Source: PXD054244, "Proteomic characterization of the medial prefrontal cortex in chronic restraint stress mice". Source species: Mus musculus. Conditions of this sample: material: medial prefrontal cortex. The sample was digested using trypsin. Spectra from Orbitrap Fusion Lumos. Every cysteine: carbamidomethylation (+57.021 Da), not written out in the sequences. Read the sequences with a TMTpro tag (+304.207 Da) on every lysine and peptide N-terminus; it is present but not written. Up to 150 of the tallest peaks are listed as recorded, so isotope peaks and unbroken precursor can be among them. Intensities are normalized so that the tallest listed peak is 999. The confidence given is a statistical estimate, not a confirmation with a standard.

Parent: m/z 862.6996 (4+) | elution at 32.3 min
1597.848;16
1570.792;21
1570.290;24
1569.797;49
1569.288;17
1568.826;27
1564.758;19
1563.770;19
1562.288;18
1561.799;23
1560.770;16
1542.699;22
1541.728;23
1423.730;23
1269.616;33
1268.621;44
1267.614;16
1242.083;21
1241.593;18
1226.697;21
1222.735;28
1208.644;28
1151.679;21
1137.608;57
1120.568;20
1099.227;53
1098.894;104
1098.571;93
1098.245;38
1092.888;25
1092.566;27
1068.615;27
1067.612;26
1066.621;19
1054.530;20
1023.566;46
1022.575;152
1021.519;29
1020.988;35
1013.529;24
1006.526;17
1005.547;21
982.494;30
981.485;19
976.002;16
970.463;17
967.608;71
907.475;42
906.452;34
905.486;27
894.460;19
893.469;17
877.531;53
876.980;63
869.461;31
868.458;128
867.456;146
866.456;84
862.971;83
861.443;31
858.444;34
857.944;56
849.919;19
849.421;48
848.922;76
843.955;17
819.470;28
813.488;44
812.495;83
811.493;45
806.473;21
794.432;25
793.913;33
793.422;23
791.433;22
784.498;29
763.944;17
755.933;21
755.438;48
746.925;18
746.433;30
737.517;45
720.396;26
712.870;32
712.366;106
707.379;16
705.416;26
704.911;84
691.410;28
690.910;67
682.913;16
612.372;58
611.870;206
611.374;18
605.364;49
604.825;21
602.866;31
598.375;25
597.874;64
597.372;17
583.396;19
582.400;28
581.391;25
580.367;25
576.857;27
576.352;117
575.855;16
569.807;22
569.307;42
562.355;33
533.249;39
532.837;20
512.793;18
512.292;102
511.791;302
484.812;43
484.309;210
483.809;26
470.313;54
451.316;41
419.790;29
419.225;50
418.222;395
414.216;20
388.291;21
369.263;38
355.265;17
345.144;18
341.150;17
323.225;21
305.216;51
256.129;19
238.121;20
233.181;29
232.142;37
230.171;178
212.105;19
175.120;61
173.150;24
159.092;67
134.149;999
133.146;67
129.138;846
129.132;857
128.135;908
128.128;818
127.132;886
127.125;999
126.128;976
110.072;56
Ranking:
1. KTEPSAWTQDTGDTNANGKDWGR | 99%
Formula: C130[13C]21H234N36[15N]6O49; Calculated mass: 3446.7636 Da; Precursor mass error: +1.6 ppm; Backbone bonds with an ion: 16 of 22; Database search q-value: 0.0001; Protein: Protein LYRIC (Mtdh, Q80WJ7); Protein positions: 313-335; Protein's organism: Mus musculus; Observed mass: 3446.769 Da
Peak annotations: tag reporter at 126.128 | tag reporter at 127.125 | tag reporter at 127.132 | tag reporter at 128.128 | tag reporter at 128.135 | tag reporter at 129.132 | tag reporter at 129.138 | tag reporter at 133.146 | tag reporter at 134.149 | imm(W) at 159.092 | y_1 at 175.120 | y_2 at 232.142 | PSA-H2O internal at 238.121 | PSA internal at 256.129 | whole tag at 305.216 | TQD internal at 345.144 | b_1²⁺ at 369.263 | y_3 at 418.222 | y_3 isotope at 419.225 | b_2²⁺ at 419.790 | b_3²⁺ at 484.309 | b_3²⁺ isotope at 484.812 | y_6²⁺ at 511.791 | y_6²⁺ isotope at 512.292 | y_6²⁺ 2nd isotope at 512.793 | b_4²⁺ at 532.837 | y_4 at 533.249 | b_5²⁺ at 576.352 | b_5²⁺ isotope at 576.857 | b_6-H2O²⁺ at 602.866 | GKD internal at 605.364 | b_6²⁺ at 611.870 | b_6²⁺ isotope at 612.372 | b_7²⁺ at 704.911 | b_7²⁺ isotope at 705.416 | b_1 at 737.517 | b_8-H2O²⁺ at 746.433 | b_8-NH3²⁺ at 746.925 | b_8²⁺ at 755.438 | b_8²⁺ isotope at 755.933 | b_9²⁺ at 819.470 | b_10²⁺ at 876.980 | b_3 at 967.608 | y_6-NH3 at 1005.547 | b_13²⁺ at 1013.529 | y_6 at 1022.575 | b_6 at 1222.735